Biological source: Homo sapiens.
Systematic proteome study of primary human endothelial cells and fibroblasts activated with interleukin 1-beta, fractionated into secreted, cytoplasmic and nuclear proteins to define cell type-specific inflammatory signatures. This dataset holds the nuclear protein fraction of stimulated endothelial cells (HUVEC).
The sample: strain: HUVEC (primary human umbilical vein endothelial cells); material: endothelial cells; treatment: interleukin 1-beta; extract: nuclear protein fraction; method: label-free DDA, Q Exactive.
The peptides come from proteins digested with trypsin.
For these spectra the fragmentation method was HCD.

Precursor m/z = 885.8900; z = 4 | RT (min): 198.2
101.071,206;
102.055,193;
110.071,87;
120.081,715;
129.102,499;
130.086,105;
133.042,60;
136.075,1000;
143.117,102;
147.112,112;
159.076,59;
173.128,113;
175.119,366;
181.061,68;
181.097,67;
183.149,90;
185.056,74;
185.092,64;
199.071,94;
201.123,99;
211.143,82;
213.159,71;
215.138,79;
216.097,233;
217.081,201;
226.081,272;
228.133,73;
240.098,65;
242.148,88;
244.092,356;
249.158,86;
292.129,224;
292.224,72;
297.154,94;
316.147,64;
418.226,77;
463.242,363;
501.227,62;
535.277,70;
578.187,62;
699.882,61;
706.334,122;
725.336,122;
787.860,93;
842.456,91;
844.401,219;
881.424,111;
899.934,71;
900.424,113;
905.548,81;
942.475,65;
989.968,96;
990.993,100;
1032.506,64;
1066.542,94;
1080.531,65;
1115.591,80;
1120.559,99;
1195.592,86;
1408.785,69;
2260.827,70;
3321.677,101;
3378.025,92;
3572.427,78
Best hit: NESC(+57.02)SENYTTDFIYQLYSEEGKGVFDC(+57.02)RK at M+1
Confidence: 85%
Not ruled out: none
Elemental formula: C152H223N39O55S2
Intensity explained: 64%
From protein: ATP-dependent 6-phosphofructokinase, platelet type (PFKP, Q01813)
Residues: 638-666
Protein's organism: Homo sapiens
Measured neutral mass: 3539.531 Da (M+1 peak)
Order not shown by the fragments: N1-E2, S3-S5, E6-I13, Y14-Q15, S18-E19, G21-K22, G23-V24, F25-D26, C27-R28
Fragment assignments: imm(Q) at 101.071 | imm(E) at 102.055 | imm(F) at 120.081 | y1-H2O at 129.102 | y1-NH3 at 130.086 | imm(C(cam)) at 133.042 | imm(Y) at 136.075 | y1 at 147.112 | internal ES-H2O at 199.071 | a2 at 216.097 | internal ES at 217.081 | b2-H2O at 226.081 | internal QL at 242.148 | b2 at 244.092 | internal YQ at 292.129 | y3 at 463.242 | b5 at 578.187 | y12++ at 706.334 | y5 at 725.336 | y13++ at 787.860 | y14++ at 844.401 | y7 at 881.424 | y15-NH3++ at 899.934 | y16++ at 989.968 | y9 at 1066.542 | y10 at 1195.592